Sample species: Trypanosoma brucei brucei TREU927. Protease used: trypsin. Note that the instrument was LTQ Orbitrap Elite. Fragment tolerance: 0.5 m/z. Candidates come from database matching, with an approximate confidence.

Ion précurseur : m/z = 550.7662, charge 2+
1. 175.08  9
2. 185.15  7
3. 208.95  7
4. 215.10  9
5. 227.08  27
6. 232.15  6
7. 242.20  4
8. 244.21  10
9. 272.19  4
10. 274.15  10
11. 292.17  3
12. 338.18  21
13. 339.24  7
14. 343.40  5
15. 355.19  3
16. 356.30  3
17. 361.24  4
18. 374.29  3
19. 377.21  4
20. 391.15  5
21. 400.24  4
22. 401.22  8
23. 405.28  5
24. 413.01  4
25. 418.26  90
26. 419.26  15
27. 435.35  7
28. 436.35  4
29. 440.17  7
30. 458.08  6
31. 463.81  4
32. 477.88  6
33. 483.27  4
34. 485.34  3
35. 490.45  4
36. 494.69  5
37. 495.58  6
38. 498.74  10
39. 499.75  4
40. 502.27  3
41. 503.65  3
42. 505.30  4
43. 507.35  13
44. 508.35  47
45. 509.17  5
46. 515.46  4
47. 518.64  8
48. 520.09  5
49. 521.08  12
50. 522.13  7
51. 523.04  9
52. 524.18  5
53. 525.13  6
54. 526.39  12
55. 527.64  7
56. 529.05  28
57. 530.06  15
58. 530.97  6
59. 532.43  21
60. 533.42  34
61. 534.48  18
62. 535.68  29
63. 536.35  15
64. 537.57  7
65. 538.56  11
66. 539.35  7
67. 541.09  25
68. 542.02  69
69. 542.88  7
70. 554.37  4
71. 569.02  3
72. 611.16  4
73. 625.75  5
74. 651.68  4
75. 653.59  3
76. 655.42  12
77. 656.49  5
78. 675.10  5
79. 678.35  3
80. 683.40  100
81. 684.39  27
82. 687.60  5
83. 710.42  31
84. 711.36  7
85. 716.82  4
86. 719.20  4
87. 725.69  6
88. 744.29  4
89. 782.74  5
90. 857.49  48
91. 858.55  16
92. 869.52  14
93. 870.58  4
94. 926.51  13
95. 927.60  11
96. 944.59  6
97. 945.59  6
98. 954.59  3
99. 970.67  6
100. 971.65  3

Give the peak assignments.
175.08 is y(1) +R, 232.15 is y(2) +G, 418.26 is y(3) +W, 274.15 is y(4)^2 +E, 710.42 is y(5) +Y, 857.49 is y(6) +F, 507.35 is y(7)^2 +R, 244.21 is b(2) +SR, 554.37 is b(4) +FY, 683.40 is b(5) +E, 869.52 is b(6) +W, 926.51 is b(7) +G, 215.10 is y(2)-NH3, 401.22 is y(3)-NH3, 374.29 is b(3)-NH3, 536.35 is b(4)-H2O, 526.39 is a(4), 655.42 is a(5), 542.02 is precursor-H2O^2, 419.26 is y(3) isotope, 684.39 is b(5) isotope, 711.36 is y(5) isotope, 858.55 is y(6) isotope, 870.58 is b(6) isotope

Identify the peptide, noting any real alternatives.
- SRFYEWGR (99%)

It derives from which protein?
Pentacotripeptide-repeat region of PRORP domain-containing protein (Tb03.5L5.360, Q580V1), residues 387 to 394.

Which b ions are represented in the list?
b2, b4, b5, b6 and b7.